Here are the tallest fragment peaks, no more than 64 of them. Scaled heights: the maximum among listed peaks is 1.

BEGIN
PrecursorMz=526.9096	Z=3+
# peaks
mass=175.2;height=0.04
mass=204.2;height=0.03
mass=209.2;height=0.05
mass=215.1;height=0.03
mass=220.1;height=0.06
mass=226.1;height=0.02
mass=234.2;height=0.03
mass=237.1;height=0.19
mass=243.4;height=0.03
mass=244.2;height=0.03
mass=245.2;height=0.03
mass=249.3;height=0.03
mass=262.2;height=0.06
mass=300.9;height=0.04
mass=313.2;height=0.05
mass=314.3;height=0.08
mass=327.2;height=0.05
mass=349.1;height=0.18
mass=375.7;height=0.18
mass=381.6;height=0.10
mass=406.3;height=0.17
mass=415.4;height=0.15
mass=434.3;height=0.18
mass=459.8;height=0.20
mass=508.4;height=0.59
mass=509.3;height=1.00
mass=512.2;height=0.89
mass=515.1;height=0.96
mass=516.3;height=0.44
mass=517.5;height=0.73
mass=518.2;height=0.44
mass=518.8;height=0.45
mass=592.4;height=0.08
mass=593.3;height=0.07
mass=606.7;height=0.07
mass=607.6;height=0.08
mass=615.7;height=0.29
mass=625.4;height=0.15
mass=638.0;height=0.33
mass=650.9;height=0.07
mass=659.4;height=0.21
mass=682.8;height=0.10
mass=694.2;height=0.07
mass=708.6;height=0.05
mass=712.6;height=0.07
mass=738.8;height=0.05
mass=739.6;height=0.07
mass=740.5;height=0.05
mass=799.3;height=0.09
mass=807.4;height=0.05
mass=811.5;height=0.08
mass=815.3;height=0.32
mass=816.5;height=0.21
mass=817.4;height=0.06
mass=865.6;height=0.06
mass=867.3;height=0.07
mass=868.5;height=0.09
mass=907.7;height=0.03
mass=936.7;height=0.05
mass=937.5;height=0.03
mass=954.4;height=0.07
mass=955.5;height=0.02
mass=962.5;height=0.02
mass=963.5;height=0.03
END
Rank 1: RDGGGSSYSSIYSSR (prob. 99%)
PTMs: none
Calculated monoisotopic mass: 1577.7070 Da
Cleavages seen: 7 of 14
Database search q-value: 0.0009
Precursor neutral mass: 1577.707 Da
Order not fixed by the main ion series: R1-S7, S14-R15
Peak identities:
512.2 y4
615.7 b12++
659.4 b13++
349.1 y3
434.3 b9++
625.4 y5
381.6 b8-H2O++
799.3 y7
954.4 b10
867.3 b9
262.2 y2
962.5 y8
955.5 b10 isotope

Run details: Biological source: Arabidopsis thaliana. The digesting enzyme was trypsin. MS/MS acquired on LTQ Orbitrap Velos. The fragment scans are low resolution (about ±0.5 m/z).